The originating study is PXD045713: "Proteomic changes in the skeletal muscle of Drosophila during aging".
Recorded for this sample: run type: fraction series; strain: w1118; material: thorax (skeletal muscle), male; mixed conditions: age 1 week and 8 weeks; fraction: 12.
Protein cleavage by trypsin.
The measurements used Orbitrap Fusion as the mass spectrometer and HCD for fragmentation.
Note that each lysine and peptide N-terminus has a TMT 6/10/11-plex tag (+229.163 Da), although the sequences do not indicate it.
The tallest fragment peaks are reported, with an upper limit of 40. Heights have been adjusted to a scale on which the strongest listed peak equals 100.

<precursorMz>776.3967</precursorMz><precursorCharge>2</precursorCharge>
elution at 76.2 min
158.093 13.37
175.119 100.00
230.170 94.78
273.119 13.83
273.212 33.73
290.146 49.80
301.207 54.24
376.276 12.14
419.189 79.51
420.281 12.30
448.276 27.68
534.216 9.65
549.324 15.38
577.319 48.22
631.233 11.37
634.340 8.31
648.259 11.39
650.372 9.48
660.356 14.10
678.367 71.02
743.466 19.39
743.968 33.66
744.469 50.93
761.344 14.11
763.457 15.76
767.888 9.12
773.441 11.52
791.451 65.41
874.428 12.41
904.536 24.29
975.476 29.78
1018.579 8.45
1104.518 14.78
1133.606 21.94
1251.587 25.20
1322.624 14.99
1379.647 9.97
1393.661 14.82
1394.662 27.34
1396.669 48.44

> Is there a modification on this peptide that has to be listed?
No modifications to list.

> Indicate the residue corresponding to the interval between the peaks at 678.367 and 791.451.
The match is leucine or isoleucine (L/I): gap 113.084, residue mass 113.084.

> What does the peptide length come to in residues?
11 residues long.

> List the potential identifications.
  AFETLLNDEDR - confident

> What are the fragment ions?
158.093 y1-NH3; 175.119 y1; 230.170 whole tag; 273.119 y2-NH3; 273.212 a1; 290.146 y2; 301.207 b1; 419.189 y3; 420.281 a2; 448.276 b2; 534.216 y4; 549.324 a3; 577.319 b3; 631.233 y5-NH3; 648.259 y5; 650.372 a4; 660.356 b4-H2O; 678.367 b4; 761.344 y6; 763.457 a5; 767.888 prec-NH3++; 773.441 b5-H2O; 791.451 b5; 874.428 y7; 904.536 b6; 975.476 y8; 1018.579 b7; 1104.518 y9; 1133.606 b8; 1251.587 y10

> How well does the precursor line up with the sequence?
We calculate m/z 776.3962, so the error is +0.6 ppm.

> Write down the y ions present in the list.
y1, y2, y3, y4, y5, y6, y7, y8, y9 and y10.

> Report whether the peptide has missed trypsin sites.
There are none.